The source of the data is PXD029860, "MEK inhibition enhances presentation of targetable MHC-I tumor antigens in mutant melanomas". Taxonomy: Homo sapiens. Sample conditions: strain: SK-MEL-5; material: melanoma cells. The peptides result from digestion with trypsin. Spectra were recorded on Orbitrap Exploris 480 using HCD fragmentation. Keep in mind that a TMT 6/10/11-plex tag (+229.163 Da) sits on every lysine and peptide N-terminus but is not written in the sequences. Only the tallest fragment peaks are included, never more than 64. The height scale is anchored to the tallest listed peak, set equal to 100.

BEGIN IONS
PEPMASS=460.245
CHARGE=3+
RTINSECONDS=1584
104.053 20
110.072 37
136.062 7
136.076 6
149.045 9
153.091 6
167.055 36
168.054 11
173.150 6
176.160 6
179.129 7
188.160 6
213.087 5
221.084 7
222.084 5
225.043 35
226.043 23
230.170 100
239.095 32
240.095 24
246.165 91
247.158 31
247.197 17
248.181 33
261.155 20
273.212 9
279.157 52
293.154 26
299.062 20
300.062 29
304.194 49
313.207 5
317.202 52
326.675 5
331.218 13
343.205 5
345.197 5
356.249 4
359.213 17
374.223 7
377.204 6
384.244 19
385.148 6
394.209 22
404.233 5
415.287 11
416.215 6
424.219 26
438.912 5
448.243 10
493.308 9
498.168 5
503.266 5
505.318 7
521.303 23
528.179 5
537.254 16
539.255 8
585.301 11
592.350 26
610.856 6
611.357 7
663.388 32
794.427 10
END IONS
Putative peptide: M(+15.99)AHMASKE
How sure: moderate, 75%
Neutral mass: 1377.713 Da
Identified fragments:
m/z 104.053: immonium M
m/z 110.072: immonium H
m/z 230.170: cleaved tag
m/z 293.154: b3++
m/z 377.204: b1+
m/z 384.244: b2-CH4SO+
m/z 438.912: precursor-CH4SO+++
m/z 448.243: b2+
m/z 505.318: y2+
m/z 521.303: b3-CH4SO+
m/z 585.301: b3+
m/z 592.350: y3+
m/z 663.388: y4+
m/z 794.427: y5+